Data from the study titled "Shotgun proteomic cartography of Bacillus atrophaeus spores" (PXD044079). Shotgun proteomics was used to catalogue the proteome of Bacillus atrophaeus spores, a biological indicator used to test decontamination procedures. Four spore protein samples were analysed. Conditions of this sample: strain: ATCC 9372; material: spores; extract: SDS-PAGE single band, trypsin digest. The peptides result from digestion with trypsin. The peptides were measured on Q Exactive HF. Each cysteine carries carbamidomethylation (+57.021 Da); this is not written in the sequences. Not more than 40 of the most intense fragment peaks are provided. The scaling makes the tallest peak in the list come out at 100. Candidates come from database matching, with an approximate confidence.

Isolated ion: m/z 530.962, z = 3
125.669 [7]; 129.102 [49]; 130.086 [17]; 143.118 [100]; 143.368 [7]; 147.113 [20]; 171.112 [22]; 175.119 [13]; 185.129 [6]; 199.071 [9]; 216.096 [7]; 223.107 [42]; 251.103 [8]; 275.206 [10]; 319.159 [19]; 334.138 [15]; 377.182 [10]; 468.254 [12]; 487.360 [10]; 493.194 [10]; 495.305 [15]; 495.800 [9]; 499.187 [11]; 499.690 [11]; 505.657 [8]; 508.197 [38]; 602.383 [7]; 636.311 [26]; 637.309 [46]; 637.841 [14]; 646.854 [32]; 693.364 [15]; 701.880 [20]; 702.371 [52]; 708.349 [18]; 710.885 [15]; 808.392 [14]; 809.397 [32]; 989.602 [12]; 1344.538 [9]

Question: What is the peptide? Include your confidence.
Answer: GIQSSETSAKDVLKK
Posterior probability: 99%

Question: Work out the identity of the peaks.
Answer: 143.118 is a2 | 702.371 is y13-17(2+) | 129.102 is y1-18 | 646.854 is y12(2+) | 171.112 is b2 | 701.880 is y13-18(2+) | 147.113 is y1 | 130.086 is y1-17 | 710.885 is y13(2+) | 495.305 is y9(2+) | 989.602 is y9 | 487.360 is y4 | 275.206 is y2 | 216.096 is int. QS | 602.383 is y5

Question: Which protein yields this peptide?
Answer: Iron-dicitrate ABC transporter (Binding lipoprotein) (BATR1942_01345, A0ABM5LTP1), residues 299 to 313.

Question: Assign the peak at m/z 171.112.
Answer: At m/z 171.112: b2, corresponding to the first 2 residues (GI), charge 1+.

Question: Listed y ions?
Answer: y1, y2, y4, y5, y9, y12 and y13.

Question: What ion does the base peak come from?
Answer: m/z 143.118 is labelled a2, which refers to the first 2 residues (GI), charge 1+, minus CO.